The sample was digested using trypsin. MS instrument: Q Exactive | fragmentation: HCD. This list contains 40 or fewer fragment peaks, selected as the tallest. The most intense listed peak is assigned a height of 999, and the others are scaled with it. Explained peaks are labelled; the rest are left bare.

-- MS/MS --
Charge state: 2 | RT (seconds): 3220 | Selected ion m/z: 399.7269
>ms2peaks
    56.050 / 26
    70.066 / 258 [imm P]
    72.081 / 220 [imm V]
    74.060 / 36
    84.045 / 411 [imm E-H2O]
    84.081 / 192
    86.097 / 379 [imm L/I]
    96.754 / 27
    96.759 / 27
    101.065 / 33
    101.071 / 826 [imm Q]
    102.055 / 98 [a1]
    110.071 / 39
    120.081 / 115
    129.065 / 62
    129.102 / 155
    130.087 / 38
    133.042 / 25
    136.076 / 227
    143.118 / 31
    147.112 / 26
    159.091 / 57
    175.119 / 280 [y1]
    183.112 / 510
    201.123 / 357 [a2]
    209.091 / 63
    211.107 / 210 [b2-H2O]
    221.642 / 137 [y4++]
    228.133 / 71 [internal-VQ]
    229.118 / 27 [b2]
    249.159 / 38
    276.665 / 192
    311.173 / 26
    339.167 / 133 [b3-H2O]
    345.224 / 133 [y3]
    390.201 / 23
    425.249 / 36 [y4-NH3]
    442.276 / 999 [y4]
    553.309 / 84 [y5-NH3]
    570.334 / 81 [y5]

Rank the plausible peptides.
EVQPGLR - 0.95

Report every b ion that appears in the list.
b2.